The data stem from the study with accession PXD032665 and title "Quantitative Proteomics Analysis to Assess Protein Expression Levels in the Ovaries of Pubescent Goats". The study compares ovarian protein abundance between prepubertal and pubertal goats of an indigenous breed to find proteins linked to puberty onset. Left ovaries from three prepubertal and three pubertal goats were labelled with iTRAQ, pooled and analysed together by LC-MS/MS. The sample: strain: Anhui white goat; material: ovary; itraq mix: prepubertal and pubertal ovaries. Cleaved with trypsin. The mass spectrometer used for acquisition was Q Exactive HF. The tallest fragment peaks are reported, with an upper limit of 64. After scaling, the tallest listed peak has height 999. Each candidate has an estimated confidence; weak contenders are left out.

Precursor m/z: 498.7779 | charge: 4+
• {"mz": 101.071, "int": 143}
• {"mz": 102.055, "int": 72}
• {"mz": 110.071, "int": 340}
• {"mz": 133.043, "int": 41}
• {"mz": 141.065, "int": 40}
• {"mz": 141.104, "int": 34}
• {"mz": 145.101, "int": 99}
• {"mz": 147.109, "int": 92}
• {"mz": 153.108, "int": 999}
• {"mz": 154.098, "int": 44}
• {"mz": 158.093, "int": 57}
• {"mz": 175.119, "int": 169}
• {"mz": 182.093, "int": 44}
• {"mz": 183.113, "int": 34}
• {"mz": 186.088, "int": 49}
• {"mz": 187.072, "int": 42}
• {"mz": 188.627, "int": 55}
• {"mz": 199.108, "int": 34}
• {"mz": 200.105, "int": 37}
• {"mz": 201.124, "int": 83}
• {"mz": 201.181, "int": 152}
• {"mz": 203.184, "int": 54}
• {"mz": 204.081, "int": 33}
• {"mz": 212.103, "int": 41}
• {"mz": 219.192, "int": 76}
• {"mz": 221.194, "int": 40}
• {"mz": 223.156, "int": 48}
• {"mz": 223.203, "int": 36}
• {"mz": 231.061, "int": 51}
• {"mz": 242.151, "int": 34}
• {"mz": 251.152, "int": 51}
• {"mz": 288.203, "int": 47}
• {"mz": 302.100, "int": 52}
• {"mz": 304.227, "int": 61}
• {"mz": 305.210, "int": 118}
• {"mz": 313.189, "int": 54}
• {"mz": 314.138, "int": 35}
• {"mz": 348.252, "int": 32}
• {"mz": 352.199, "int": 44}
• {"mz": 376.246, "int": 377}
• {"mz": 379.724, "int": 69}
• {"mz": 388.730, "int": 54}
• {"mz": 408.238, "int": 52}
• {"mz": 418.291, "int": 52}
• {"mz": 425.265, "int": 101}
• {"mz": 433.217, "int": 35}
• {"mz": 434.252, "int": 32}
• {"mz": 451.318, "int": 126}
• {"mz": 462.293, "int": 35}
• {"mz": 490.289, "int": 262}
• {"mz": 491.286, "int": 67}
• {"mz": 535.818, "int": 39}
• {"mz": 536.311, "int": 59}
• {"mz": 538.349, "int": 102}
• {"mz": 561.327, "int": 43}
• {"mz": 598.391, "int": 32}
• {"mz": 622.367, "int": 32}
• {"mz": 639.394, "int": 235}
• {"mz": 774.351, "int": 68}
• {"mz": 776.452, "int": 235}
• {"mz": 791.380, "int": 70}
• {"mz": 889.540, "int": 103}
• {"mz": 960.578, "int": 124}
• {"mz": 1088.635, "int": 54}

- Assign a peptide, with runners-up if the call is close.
  (+304.21)-ANADDLQALHTLHLR (prob. 99%)

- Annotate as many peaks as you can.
  175.119 [y1+ +R] | 288.203 [y2+ +L] | 425.265 [y3+ +H] | 538.349 [y4+ +L] | 639.394 [y5+ +T] | 776.452 [y6+ +H] | 388.730 [y6++] | 889.540 [y7+ +L] | 960.578 [y8+ +A] | 1088.635 [y9+ +Q] | 376.246 [b1+ +(+304.21)-A] | 490.289 [b2+ +N] | 561.327 [b3+ +A] | 791.380 [b5+ +DD] | 158.093 [y1-NH3+] | 408.238 [y3-NH3+] | 622.367 [y5-NH3+] | 379.724 [y6-H2O++] | 535.818 [y9-H2O++] | 536.311 [y9-NH3++] | 774.351 [b5-NH3+] | 348.252 [a1+] | 462.293 [a2+] | 186.088 [internal NA] | 187.072 [internal AD] | 200.105 [internal QA] | 223.156 [internal LH-CO] | 231.061 [internal DD] | 242.151 [internal LQ] | 251.152 [internal LH] | 302.100 [internal ADD] | 313.189 [internal LQA] | 352.199 [internal LHT] | 101.071 [imm Q] | 110.071 [imm H]

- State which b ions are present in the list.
  b1, b2, b3 and b5.